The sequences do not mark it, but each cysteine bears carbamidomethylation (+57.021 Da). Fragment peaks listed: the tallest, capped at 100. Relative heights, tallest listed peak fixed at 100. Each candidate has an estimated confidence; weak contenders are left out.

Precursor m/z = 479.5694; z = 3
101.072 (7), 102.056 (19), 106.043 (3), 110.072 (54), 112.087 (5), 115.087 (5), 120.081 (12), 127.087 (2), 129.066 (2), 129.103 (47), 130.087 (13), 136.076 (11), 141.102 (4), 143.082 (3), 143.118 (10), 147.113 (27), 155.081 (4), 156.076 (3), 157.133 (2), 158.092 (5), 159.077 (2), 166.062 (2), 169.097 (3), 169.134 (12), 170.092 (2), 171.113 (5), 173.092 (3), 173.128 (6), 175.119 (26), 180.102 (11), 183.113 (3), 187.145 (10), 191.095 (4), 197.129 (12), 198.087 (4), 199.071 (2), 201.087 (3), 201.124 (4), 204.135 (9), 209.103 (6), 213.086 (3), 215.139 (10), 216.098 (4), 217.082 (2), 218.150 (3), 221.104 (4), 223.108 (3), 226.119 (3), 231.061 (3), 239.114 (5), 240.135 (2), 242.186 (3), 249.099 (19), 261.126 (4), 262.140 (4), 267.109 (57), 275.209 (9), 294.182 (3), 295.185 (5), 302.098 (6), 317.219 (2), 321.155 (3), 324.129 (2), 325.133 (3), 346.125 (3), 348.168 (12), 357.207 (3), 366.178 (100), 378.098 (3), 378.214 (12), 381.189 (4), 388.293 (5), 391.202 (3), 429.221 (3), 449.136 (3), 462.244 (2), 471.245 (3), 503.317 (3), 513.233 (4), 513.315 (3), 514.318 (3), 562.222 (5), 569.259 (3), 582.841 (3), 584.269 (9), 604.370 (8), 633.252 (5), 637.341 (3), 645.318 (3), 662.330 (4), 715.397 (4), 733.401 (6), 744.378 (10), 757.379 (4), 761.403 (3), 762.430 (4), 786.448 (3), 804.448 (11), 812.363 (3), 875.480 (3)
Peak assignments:
147.113	y1
275.209	y2
388.293	y3
503.317	y4
604.370	y5
733.401	y6
804.448	y7
875.480	y8
261.126	b2
562.222	b5
633.252	b6
129.103	y1-18
130.087	y1-17
715.397	y6-18
786.448	y7-18
197.129	b2-64
569.259	b6-64
102.056	immonium E
Putative IDs:
1) LM(ox)DDAAAETDIKK | 0.90
PTMs: oxidation on M2
Elemental formula: C59H101N15O24S
Precursor error: -0.1 ppm
Explained intensity: 23%
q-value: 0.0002
Species: Streptomyces rimosus
Stretches of unproven order: L1-M2, D3-A5

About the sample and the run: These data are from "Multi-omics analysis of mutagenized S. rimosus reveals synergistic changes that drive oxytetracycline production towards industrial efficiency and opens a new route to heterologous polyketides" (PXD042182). Sample species: Streptomyces rimosus subsp. rimosus. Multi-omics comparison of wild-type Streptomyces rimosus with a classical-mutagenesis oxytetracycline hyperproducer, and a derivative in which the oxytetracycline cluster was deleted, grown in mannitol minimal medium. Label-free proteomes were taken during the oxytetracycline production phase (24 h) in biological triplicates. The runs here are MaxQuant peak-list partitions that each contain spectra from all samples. The protease used was trypsin. Instrument | Q Exactive HF. The peak lists were processed by MaxQuant, which moves fragments of known charge to their 1+ m/z.